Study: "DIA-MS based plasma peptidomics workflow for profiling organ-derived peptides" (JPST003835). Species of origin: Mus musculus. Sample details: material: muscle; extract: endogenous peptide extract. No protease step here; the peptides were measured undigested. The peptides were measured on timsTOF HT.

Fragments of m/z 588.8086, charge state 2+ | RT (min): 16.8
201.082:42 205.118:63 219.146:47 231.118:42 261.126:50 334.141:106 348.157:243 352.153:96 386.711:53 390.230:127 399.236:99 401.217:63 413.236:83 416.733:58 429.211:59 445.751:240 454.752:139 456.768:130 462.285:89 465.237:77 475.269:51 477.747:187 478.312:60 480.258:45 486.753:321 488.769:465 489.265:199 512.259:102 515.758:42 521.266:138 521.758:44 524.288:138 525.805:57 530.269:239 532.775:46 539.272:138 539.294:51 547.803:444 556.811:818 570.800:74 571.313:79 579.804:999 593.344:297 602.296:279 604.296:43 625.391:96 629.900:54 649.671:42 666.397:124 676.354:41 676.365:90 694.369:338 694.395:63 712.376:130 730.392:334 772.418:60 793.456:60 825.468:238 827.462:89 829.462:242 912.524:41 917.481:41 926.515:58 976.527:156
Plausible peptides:
1) EAFVKHIM[+15.9949]SV, secure, 99%
PTMs: oxidation on M8
Precursor error: +1.5 ppm
Cleavages seen: 9 of 9
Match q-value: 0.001
From protein: Myosin light chain 1/3, skeletal muscle isoform (Myl1, P05977)
Protein positions: 179-188
Taxon: Mus musculus
Observed mass: 1175.603 Da
Residues whose order the peaks leave open: none
Peaks accounted for:
205.118,y2
352.153,y3
465.237,y4
602.296,y5
730.392,y6
829.462,y7
976.527,y8
488.769,y8^2+
524.288,y9^2+
348.157,b3
712.376,b6
825.468,b7
413.236,b7^2+
486.753,b8^2+
530.269,b9^2+
334.141,y3-18
666.397,y6-64
456.768,y8-64^2+
480.258,y8-17^2+
429.211,b4-18
694.369,b6-18
477.747,b8-18^2+
521.266,b9-18^2+
521.758,b9-17^2+
556.811,precursor-64^2+
579.804,precursor-18^2+
261.126,internal IM[+15.9949]
478.312,internal VKHI